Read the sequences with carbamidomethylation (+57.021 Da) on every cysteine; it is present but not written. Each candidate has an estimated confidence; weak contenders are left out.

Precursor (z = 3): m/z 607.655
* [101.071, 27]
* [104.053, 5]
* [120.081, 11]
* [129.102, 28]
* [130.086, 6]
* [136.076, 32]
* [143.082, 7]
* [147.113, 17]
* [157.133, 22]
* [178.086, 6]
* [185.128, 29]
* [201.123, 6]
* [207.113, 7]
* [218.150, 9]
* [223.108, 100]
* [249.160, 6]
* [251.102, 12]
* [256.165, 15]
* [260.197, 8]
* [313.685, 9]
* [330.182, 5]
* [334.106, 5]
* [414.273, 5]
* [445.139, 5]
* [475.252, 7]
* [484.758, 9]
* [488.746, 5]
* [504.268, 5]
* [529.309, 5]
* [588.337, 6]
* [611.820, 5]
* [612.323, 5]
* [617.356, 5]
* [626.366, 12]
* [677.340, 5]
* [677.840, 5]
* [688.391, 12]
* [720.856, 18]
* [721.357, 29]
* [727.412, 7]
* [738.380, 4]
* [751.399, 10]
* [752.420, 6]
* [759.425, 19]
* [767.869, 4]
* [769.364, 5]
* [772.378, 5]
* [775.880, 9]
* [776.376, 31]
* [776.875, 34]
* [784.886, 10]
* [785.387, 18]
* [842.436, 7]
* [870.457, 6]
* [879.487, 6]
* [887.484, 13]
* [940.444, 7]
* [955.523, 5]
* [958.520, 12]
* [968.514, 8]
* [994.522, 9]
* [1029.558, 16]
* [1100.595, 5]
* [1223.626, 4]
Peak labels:
- y4, 529.309
- y5, 626.366
- y5²⁺, 313.685
- y6, 727.412
- y7, 842.436
- y8, 955.523
- b6, 738.380
- b6-NH3, 721.357
- a2, 207.113
- imm(Q), 101.071
- imm(F), 120.081
Putative IDs:
#1 SFKDFLQLDTPPEKR (high, 90%)
PTMs: none
Formula: C83H129N21O25
Bonds covered: 6 of 14
Protein's organism: Bacteroides intestinalis
Observed mass: 1819.943 Da
Stretches of unproven order: S1-L6, P12-R15
Likely also present: LAAAQAAIEDLK, 2+, precursor 607.34. Ions: y1 147.113, b2 185.128, b3 256.165, y2 260.197, y4 504.268, y6 688.391, y7 759.425, y8 887.484, y9 958.520, y10 1029.558, y11 1100.595

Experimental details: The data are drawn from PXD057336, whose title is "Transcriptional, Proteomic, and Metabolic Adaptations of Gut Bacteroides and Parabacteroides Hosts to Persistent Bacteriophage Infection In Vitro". Protease: trypsin. Which instrument and fragmentation? Orbitrap Exploris 480 and HCD.